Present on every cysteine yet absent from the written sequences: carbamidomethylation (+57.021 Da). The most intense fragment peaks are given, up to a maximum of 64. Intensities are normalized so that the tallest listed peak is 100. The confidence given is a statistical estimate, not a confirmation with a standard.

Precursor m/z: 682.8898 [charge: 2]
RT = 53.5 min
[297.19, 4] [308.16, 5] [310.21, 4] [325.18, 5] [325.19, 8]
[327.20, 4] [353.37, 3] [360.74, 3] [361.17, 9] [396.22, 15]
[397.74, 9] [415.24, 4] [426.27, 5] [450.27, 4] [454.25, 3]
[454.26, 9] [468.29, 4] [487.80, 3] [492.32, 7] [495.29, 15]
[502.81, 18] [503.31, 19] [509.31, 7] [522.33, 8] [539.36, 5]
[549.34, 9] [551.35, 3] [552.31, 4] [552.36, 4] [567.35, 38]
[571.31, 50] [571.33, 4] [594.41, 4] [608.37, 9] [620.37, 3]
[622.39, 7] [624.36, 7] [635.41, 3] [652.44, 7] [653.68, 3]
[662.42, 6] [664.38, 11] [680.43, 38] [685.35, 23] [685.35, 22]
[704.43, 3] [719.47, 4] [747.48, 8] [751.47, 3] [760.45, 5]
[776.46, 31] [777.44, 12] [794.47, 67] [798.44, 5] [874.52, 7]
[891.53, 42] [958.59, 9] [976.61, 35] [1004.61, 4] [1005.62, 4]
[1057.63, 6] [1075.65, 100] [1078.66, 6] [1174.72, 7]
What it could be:
1. IGSPVLLNPIAVGD (confident)
Formula: C62H105N15O19
Precursor error: -4.4 ppm
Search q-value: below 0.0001
Protein match: Beta-barrel assembly machine (BAM) protein BamB (bamB, A0A0H3C8T6)
Measured neutral mass: 1363.765 Da
Cleavage: one end was not made by the enzyme
Annotation:
[297.19, 4](?) [308.16, 5](?) [310.21, 4](int(PVL)) [325.18, 5](?) [325.19, 8](?)
[327.20, 4](?) [353.37, 3](?) [360.74, 3](?) [361.17, 9](y4+) [396.22, 15](int(NPIA))
[397.74, 9](?) [415.24, 4](?) [426.27, 5](a5+) [450.27, 4](?) [454.25, 3](?)
[454.26, 9](b5+) [468.29, 4](?) [487.80, 3](?) [492.32, 7](?) [495.29, 15](?)
[502.81, 18](?) [503.31, 19](?) [509.31, 7](?) [522.33, 8](?) [539.36, 5](a6+)
[549.34, 9](b6-H2O+) [551.35, 3](?) [552.31, 4](?) [552.36, 4](?) [567.35, 38](b6+)
[571.31, 50](y6+) [571.33, 4](?) [594.41, 4](?) [608.37, 9](?) [620.37, 3](?)
[622.39, 7](?) [624.36, 7](?) [635.41, 3](?) [652.44, 7](a7+) [653.68, 3](?)
[662.42, 6](b7-H2O+) [664.38, 11](?) [680.43, 38](b7+) [685.35, 23](?) [685.35, 22](y7+)
[704.43, 3](?) [719.47, 4](?) [747.48, 8](?) [751.47, 3](?) [760.45, 5](?)
[776.46, 31](b8-H2O+) [777.44, 12](b8-NH3+) [794.47, 67](b8+) [798.44, 5](y8+) [874.52, 7](b9-NH3+)
[891.53, 42](b9+) [958.59, 9](?) [976.61, 35](a10+) [1004.61, 4](b10+) [1005.62, 4](?)
[1057.63, 6](b11-H2O+) [1075.65, 100](b11+) [1078.66, 6](?) [1174.72, 7](b12+)

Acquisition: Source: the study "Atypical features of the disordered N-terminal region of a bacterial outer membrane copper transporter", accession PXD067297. Source species: Caulobacter vibrioides NA1000. The sample: strain: NA1000; medium: PYE. The digestion used trypsin. The experiment used timsTOF Pro as its mass spectrometer.